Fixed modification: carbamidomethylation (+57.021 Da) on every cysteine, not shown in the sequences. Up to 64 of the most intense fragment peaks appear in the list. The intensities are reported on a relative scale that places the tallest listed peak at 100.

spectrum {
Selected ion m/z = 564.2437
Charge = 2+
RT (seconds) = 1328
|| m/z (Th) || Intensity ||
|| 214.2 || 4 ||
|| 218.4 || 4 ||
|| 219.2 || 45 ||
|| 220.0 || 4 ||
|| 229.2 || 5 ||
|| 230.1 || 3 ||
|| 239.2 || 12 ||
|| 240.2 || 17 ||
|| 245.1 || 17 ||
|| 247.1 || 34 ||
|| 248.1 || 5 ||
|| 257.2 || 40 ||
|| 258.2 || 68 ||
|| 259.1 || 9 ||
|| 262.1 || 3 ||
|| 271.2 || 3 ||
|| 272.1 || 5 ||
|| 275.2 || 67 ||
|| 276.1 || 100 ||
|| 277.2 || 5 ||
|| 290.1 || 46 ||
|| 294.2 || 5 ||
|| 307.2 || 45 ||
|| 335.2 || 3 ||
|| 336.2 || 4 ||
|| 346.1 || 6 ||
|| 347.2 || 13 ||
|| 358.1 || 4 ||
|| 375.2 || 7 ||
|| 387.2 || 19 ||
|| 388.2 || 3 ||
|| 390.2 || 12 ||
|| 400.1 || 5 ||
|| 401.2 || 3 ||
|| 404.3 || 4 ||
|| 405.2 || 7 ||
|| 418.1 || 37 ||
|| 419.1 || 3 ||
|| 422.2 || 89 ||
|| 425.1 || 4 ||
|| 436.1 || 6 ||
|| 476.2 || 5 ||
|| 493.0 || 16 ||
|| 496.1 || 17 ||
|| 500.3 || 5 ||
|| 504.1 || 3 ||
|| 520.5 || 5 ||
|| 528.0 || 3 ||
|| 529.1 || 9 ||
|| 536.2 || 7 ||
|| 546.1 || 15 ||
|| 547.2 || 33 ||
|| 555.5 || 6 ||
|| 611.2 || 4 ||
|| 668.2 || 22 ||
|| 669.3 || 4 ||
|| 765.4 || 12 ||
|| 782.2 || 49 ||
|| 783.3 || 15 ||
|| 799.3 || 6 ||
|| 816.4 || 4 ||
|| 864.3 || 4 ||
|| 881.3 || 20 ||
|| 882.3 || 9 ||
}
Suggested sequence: DMVNGDAYSR
Estimated probability: 0.99
PTMs: none
Explained intensity: 18%
Backbone bonds with an ion: 7 of 9
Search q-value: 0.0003
Measured neutral mass: 1126.473 Da
Order not fixed by the main ion series: D1-M2, S9-R10
Interpreted peaks:
247.1	b2
262.1	y2
346.1	b3
425.1	y3
496.1	y4
611.2	y5
668.2	y6
669.3	y6 13C
782.2	y7
783.3	y7 13C
864.3	y8-NH3
881.3	y8
882.3	y8 13C

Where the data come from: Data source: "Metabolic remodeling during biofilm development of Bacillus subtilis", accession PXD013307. Source organism: Bacillus subtilis subsp. subtilis NCIB 3610 = ATCC 6051 = DSM 10. Recorded for this sample: strain: NCIB 3610; material: pellicle biofilm cells; time: 28 h. The peptides come from proteins digested with trypsin. Fragmentation used: HCD. Low-resolution MS/MS; allow 0.5 m/z on fragment masses.